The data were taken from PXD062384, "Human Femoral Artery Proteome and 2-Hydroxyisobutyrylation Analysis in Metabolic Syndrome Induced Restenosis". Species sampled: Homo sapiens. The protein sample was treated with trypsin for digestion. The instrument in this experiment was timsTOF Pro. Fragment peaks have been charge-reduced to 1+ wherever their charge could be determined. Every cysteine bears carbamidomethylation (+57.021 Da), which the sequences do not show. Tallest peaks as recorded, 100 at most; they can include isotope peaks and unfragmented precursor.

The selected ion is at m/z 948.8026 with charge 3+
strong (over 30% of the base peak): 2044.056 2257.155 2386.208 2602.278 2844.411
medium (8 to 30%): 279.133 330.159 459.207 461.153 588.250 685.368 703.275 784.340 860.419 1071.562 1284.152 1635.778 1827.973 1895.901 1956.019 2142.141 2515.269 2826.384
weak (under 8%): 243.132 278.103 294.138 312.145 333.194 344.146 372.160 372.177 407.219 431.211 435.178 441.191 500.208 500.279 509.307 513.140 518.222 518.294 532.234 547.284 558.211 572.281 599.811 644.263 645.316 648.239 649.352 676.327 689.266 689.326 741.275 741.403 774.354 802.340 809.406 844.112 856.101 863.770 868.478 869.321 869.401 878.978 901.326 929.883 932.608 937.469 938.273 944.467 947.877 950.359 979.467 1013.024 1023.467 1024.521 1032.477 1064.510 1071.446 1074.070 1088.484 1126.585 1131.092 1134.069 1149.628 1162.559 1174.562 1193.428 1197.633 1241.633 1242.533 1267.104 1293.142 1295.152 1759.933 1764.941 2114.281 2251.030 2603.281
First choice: LESEEDVSQAFLEAVAEEKPHVKPY (99%)
Chemical formula: C127H194N30O44; From protein: Myosin light chain kinase, smooth muscle (MYLK, Q15746); Residues: 1786-1810; Order taken from the database: L1-E2, F11-V15, E17-K23, P24-Y25
Explained peaks: [(243.13, "b2"), (279.13, "y2"), (330.16, "b3"), (344.15, "int(EDV)"), (431.21, "a4"), (441.19, "b4-H2O"), (459.21, "b4"), (461.15, "int(SEED)"), (588.25, "b5"), (703.28, "b6"), (774.35, "a7"), (784.34, "b7-H2O"), (802.34, "b7"), (878.98, "y15^2"), (1013.02, "y18-H2O^2"), (1071.45, "b10-NH3"), (1071.56, "y19^2"), (1088.48, "b10"), (1126.59, "y9"), (1197.63, "y10"), (1293.14, "y23-NH3^2"), (1827.97, "y16"), (1956.02, "y17"), (2142.14, "y19"), (2257.16, "y20"), (2386.21, "y21"), (2515.27, "y22"), (2602.28, "y23"), (2603.28, "y23 13C")]